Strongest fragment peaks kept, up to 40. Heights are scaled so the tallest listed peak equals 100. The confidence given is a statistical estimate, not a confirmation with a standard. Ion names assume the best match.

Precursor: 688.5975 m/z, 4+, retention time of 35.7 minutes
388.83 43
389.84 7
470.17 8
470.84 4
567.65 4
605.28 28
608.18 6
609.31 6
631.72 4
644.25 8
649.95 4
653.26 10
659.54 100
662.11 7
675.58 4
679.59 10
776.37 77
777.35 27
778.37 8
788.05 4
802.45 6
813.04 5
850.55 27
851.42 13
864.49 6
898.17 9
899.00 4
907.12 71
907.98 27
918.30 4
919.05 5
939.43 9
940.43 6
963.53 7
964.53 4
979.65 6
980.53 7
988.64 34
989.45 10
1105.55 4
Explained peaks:
- y6, 608.18
- y7, 679.59
- y8, 776.37
- y8++, 388.83
- y9, 939.43
- y9++, 470.17
- y21++, 1105.55
- b16++, 850.55
- b17++, 907.12
- b18++, 988.64
- b17-H2O++, 898.17
- y9 isotope, 940.43
Ranking:
- SNLLNAAAGEKEEWADLYPAFAATAK [0.90]
Chemical formula: C124H187N31O40; Theoretical neutral mass: 2750.3552 Da; Precursor mass error: +2.1 ppm; Matched intensity: 48%; Cleavages seen: 6 of 25; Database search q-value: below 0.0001

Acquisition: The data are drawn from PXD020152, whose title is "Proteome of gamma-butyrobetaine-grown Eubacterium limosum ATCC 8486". The sample comes from Eubacterium limosum. Experimental condition: strain: ATCC 8486; genome: CP019962.1; material: cells; treatment: gamma-butyrobetaine as growth substrate; dose: 50 mM; medium: defined anaerobic low salt medium. The peptides result from digestion with trypsin. Recorded on Orbitrap Fusion. MS2 resolution: low (0.5 m/z tolerance).